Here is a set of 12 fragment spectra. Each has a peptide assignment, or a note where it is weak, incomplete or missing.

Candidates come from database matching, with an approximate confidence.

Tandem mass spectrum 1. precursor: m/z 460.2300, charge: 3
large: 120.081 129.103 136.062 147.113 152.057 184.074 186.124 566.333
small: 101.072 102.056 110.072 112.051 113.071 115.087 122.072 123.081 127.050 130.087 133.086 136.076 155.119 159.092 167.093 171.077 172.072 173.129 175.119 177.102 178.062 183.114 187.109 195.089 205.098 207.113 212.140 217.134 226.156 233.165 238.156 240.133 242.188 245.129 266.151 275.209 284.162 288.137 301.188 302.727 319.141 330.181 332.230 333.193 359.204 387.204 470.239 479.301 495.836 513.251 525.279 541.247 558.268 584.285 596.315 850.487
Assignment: TS[Phospho]LFGNLSFGKK
Reliability: very likely
Runners-up: T[Phospho]SLFGNLSFGKK (long shot)
These differ only in where the modification sits.
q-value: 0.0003
Fragment ions, assuming the first:
imm. F	120.08
y1-H2O	129.10
y1-NH3	130.09
y1	147.11
b2-H3PO4	171.08
y2	275.21
b3-H3PO4	284.16
internal-FGN	319.14
y3	332.23
internal-FGK	333.19
y4	479.30
y5	566.33
y8	850.49

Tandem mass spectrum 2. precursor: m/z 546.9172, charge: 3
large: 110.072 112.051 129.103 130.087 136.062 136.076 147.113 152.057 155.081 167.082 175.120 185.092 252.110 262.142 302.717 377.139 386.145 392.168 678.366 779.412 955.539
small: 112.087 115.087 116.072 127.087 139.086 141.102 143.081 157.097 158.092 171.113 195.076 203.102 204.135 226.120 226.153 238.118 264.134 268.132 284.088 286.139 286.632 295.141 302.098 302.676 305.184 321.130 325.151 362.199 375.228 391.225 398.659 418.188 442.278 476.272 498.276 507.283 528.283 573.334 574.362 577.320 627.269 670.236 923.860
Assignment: HNS[Phospho]APTTATTTTLDK
Reliability: likely
Runners-up: HNSAPT[Phospho]TATTTTLDK (long shot)
These differ only in where the modification sits.
Fragment ions, assuming the first:
imm. H	110.07
y1-H2O	129.10
y1-NH3	130.09
y1	147.11
b2	252.11
y2	262.14
b3-H3PO4	321.13
y3	375.23
b7-H2O(2+)	386.15
b4-H3PO4	392.17
y4	476.27
y5	577.32
b6-H2O	670.24
y6	678.37
y7	779.41

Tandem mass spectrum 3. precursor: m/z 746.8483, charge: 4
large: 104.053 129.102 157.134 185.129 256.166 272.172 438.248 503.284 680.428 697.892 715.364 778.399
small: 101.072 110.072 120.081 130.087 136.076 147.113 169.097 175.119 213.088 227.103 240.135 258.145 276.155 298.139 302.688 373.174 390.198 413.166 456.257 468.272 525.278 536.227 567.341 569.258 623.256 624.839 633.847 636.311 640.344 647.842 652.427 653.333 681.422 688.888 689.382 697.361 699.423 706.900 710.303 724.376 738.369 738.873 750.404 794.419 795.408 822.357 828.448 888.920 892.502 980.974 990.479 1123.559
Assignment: LAALATADHQMKPAEPEADMAAQSPS[Phospho]PR
Reliability: toss-up
Runners-up: LAALATADHQMKPAEPEADMAAQS[Phospho]PSPR (toss-up)
These differ only in where the modification sits.
Fragment ions, assuming the first:
imm. Q	101.07
imm. M	104.05
imm. H	110.07
a2	157.13
y1	175.12
b2	185.13
b3	256.17
y2	272.17
internal-PAE	298.14
internal-PEAD	413.17
y4-H3PO4	438.25
y5-H3PO4	525.28
y4	536.23
y5	623.26
y6-H3PO4	653.33
y7-H3PO4	724.38
y8-H3PO4	795.41
y7	822.36
b19(2+)	980.97
b11	1123.56

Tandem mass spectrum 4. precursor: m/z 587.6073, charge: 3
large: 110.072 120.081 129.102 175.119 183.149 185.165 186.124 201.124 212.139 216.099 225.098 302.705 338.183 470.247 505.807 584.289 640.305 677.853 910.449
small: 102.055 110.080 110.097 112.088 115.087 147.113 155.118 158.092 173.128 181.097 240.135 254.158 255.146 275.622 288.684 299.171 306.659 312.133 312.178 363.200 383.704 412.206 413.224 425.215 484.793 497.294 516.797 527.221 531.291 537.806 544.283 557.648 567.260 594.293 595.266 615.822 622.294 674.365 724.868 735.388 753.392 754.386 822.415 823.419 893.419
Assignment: TNSHSLLSGS[Phospho]LNGTHR
Reliability: near certain
Runners-up: none
Fragment ions:
imm. H	110.07
imm. R-NH3	112.09
y1-NH3	158.09
internal-SL-CO	173.13
y1	175.12
internal-SL	201.12
b2	216.10
internal-SH	225.10
internal-SHS	312.13
y2	312.18
internal-HSL	338.18
y7-H3PO4(2+)	383.70
y3	413.22
internal-SHSL	425.22
y4	470.25
b5	527.22
y5-NH3	567.26
y5	584.29
b6-H2O	622.29
b6	640.31
b7	753.39
b8-H2O	822.42
y8-H3PO4	823.42
y9-H3PO4	910.45

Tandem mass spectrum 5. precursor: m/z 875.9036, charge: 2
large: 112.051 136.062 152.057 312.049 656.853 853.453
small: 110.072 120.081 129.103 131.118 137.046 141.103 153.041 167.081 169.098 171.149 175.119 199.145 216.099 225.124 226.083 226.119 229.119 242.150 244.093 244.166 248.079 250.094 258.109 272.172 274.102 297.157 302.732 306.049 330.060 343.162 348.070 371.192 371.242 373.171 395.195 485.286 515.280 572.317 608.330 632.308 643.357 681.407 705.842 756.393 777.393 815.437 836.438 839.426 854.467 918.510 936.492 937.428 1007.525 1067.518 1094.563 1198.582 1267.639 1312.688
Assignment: LQESTSAT[Phospho]PPSSNPVR
Reliability: very likely
Runners-up: none
Fragment ions:
y1	175.12
b2-NH3	225.12
b2	242.15
b3	371.19
y3	371.24
y4	485.29
y5	572.32
y7	756.39
y8-NH3	836.44
y8	853.45
y9-H3PO4	936.49
y10-H3PO4	1007.53
y11-H3PO4	1094.56

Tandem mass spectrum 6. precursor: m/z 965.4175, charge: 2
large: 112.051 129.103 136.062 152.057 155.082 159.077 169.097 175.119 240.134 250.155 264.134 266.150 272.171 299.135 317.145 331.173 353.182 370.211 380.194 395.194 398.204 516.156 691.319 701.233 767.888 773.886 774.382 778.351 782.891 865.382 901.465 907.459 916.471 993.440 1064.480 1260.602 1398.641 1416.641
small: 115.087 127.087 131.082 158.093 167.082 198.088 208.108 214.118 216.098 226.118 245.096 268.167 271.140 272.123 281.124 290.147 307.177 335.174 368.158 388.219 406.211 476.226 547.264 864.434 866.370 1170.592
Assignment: GTGTVSS[Phospho]PVAQSSGSAWDR
Reliability: likely
Runners-up: GTGTVS[Phospho]SPVAQSSGSAWDR (long shot)
These differ only in where the modification sits.
Fragment ions, assuming the first:
a2	131.08
y1-NH3	158.09
b2	159.08
y1	175.12
b3-H2O	198.09
b3	216.10
internal-PVA	268.17
y2	290.15
b4-H2O	299.14
b4	317.15
b5-H2O	398.20
y3	476.23
y4	547.26
y6	691.32
y7	778.35
y8	865.38
b9	866.37
y9	993.44
y10	1064.48
y12	1260.60

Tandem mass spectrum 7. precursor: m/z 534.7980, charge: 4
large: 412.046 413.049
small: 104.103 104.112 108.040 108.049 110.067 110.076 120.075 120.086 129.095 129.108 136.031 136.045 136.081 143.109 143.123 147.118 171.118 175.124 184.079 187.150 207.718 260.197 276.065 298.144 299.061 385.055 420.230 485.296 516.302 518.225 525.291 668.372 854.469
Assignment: AVEDAQATALKAISVAEAHLK
Reliability: toss-up
Runners-up: none
Fragment ions:
y2	260.20
y6	668.37
y8	854.47

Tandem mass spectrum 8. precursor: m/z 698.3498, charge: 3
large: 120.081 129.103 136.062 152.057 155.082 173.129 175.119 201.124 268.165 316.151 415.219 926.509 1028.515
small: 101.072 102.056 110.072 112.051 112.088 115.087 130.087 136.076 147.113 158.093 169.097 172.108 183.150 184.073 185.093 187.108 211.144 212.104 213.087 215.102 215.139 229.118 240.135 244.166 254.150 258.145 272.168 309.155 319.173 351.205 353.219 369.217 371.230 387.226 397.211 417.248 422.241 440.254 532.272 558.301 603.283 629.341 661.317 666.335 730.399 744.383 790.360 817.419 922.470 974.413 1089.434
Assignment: SLDVIPGLTAPNSTAGS[Phospho]ISGR
Reliability: very likely
Runners-up: none
Fragment ions:
imm. R-NH3	112.09
y1-NH3	158.09
a2	173.13
y1	175.12
b2	201.12
internal-ISG-H2O	240.14
internal-ISG	258.15
internal-IPG	268.17
b3	316.15
y3	319.17
internal-PGLT	369.22
a4	387.23
b4-H2O	397.21
b4	415.22
internal-PGLTA	440.25
y6-H3PO4	558.30
y7-H3PO4	629.34
y9-H3PO4	817.42
y11-H3PO4	1028.52

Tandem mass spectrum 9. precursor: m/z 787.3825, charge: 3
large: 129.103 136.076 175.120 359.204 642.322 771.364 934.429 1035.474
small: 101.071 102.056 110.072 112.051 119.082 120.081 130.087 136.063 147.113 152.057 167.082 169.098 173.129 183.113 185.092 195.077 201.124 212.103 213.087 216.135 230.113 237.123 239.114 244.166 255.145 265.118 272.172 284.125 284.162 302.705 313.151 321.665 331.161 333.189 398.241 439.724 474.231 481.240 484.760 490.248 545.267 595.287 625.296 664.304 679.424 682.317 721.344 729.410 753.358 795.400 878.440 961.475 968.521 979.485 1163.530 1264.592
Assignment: KSS[Phospho]IVSITTVTQTYEPADSPR
Reliability: very likely
Runners-up: KS[Phospho]SIVSITTVTQTYEPADSPR (long shot)
These differ only in where the modification sits.
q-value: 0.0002
Fragment ions, assuming the first:
imm. Q	101.07
imm. E	102.06
imm. Y	136.08
internal-SP-H2O	167.08
internal-PA	169.10
internal-SI-CO	173.13
y1	175.12
internal-SI-H2O	183.11
internal-SP	185.09
internal-SI	201.12
internal-TQ-H2O	212.10
b2	216.14
internal-TQ	230.11
internal-TY-CO	237.12
y2-NH3	255.15
internal-TY	265.12
y2	272.17
internal-PAD	284.13
y6-NH3(2+)	313.15
y6(2+)	321.67
internal-TQT	331.16
y3	359.20
b4-H3PO4	398.24
b8-H2O(2+)	439.72
y4	474.23
b9-H2O(2+)	490.25
y5	545.27
b5	595.29
y6-NH3	625.30
y6	642.32
b6-H2O	664.30
b6	682.32
y7-H2O	753.36
y7	771.36
b7	795.40
b8-H2O	878.44
y8	934.43
b9-H2O	979.49
y9	1035.47
y10	1163.53
y11	1264.59

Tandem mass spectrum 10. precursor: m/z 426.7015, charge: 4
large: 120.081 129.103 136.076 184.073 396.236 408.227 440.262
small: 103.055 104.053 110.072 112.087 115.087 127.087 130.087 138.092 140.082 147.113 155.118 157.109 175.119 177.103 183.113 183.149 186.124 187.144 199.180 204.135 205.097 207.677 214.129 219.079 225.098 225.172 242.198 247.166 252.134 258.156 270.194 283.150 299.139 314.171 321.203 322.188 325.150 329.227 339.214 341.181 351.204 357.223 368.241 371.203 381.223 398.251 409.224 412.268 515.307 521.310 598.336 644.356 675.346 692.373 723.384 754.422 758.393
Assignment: RISSISDMSY[Phospho]LSHK
Reliability: long shot
Runners-up: RISSISDMS[Phospho]YLSHK (long shot); RISSIS[Phospho]DMSYLSHK (long shot); RISS[Phospho]ISDMSYLSHK (long shot)
These differ only in where the modification sits.
Fragment ions, assuming the first:
imm. M	104.05
imm. H	110.07
imm. R-NH3	112.09
b2-NH3(2+)	127.09
y1-H2O	129.10
y1-NH3	130.09
imm. Y	136.08
y1	147.11
y3-H2O(2+)	177.10
a2	242.20
b2	270.19
b6-NH3(2+)	314.17
a3	329.23
b3-H2O	339.21
b3	357.22
y3	371.20

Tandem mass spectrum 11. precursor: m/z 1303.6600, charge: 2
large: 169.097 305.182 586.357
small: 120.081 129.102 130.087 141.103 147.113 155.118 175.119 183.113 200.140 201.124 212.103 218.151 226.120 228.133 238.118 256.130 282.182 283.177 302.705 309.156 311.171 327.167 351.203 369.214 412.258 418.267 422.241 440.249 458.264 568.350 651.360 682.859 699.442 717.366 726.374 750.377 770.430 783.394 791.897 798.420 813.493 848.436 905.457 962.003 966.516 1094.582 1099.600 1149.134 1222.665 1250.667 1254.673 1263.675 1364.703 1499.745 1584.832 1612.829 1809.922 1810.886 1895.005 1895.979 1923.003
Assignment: AGT[Phospho]VPSRFPAGAGVNSMLNIPALSAK
Reliability: near certain
Runners-up: none
Fragment ions:
imm. F	120.08
y1-H2O	129.10
y1-NH3	130.09
internal-PA-CO	141.10
y1	147.11
internal-PA	169.10
y2-H2O	200.14
y2-NH3	201.12
b3-H3PO4	212.10
y2	218.15
internal-PAG	226.12
internal-LN	228.13
internal-IPA	282.18
y3	305.18
b4-H3PO4	311.17
internal-PALS	369.21
y4	418.27
internal-PALSA	440.25
y6-H2O	568.35
y6	586.36
b7-H3PO4	651.36
b15-H3PO4(2+)	682.86
y7	699.44
b16-H3PO4(2+)	726.37
b17-H3PO4(2+)	791.90
b8-H3PO4	798.42
y8	813.49
b18-H3PO4(2+)	848.44
b19-H3PO4(2+)	905.46
b20-H3PO4(2+)	962.00
b10-H3PO4	966.52
b12-H3PO4	1094.58
y22(2+)	1099.60
y23(2+)	1149.13
b14-H3PO4	1250.67
p-H3PO4(2+)	1254.67
b15-H3PO4	1364.70
b19-H3PO4	1809.92
b20-H3PO4	1923.00

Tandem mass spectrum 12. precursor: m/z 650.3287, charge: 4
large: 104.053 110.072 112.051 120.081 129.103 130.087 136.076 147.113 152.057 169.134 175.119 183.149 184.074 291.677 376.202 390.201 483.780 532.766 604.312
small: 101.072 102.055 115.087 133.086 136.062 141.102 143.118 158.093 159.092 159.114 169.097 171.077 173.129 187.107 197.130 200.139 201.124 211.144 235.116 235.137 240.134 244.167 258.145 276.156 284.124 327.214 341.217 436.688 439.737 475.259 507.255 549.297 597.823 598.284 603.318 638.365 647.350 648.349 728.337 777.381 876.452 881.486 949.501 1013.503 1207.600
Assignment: RRSS[Phospho]LVVADMPVPPHVSSPMVEK
Reliability: likely
Runners-up: RRS[Phospho]SLVVADMPVPPHVSSPMVEK (long shot)
These differ only in where the modification sits.
Fragment ions, assuming the first:
imm. E	102.06
imm. M	104.05
imm. H	110.07
y1-H2O	129.10
y1-NH3	130.09
y1	147.11
internal-VS-CO	159.11
internal-VS-H2O	169.10
internal-PV-CO	169.13
internal-VS	187.11
internal-PV	197.13
b4-H3PO4(2+)	235.14
y2-H2O	258.15
y2	276.16
b4(2+)	284.12
b5-H3PO4(2+)	291.68
b6(2+)	390.20
b7(2+)	439.74
b8(2+)	475.26
b9-H3PO4(2+)	483.78
y9(2+)	507.26
b9(2+)	532.77
b10-H3PO4(2+)	549.30
b11-H3PO4(2+)	597.82
b10(2+)	598.28
y5	603.32
y11(2+)	604.31
y7	777.38
y8	876.45
b8	949.50
y9	1013.50

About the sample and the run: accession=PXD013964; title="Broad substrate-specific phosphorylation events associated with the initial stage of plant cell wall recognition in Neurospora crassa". Sample source (organism): Neurospora crassa. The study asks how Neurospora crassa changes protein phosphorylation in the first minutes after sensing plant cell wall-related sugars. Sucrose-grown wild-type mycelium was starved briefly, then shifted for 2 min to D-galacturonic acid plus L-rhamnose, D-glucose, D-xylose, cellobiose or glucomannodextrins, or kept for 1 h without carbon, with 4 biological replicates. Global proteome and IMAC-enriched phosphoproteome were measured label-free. The peptides result from digestion with trypsin. The measurements were made on Q Exactive.